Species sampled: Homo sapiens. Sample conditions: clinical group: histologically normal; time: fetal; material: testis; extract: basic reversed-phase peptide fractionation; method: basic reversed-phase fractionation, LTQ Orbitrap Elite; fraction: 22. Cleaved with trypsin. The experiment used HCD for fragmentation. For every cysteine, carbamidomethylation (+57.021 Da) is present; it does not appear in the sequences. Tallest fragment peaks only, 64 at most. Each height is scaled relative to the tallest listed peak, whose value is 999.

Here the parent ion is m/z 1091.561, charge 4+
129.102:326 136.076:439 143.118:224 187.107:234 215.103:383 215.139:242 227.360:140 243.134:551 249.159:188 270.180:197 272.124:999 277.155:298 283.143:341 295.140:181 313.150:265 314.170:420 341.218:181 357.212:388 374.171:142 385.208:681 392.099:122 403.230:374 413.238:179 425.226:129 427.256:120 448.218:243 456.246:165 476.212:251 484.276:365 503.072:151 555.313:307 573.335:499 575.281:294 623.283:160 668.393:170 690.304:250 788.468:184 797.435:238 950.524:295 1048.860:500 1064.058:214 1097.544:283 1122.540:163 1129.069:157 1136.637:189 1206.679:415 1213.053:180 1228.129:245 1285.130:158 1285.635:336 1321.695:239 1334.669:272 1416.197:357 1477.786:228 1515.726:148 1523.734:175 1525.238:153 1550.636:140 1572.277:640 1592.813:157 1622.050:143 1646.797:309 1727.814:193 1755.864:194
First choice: DVGIVALEIYFPSQYVDQAELEKYDGVDAGKYTIGLGQAK [almost certain]
Mods: none
Molecular formula: C199H304N46O64
Calculated monoisotopic mass: 4362.1947 Da
Share of listed intensity explained: 73%
Bonds covered: 21 of 39
Taxon: Homo sapiens
Neutral mass: 4362.215 Da
Order not shown by the fragments: D1-V2, I9-Y10, S13-Q14, D17-K23, G26-V27, A29-K31, Y32-I34, G35-L36, G37-K40
Peak labels: {"403.230": "y4", "573.335": "y6", "950.524": "y9", "1206.679": "y12", "1321.695": "y13", "1477.786": "y15", "1592.813": "y16", "1755.864": "y17", "1285.130": "y24 2+", "1334.669": "y25 2+", "1416.197": "y26 2+", "1523.734": "y28 2+", "1572.277": "y29 2+", "1097.544": "y30 3+", "215.103": "b2", "272.124": "b3", "385.208": "b4", "484.276": "b5", "555.313": "b6", "668.393": "b7", "797.435": "b8", "129.102": "y1-H2O", "187.107": "a2", "357.212": "a4", "215.139": "int TI", "243.134": "int LE", "249.159": "int IY-CO", "270.180": "int VGI", "277.155": "int IY", "295.140": "int PSQ-H2O", "313.150": "int PSQ", "314.170": "int ALE", "341.218": "int GIVA", "413.238": "int VALE", "427.256": "int ALEI", "476.212": "int PSQY", "575.281": "int PSQYV", "690.304": "int PSQYVD", "136.076": "immonium Y", "1285.635": "y24 2+ isotope"}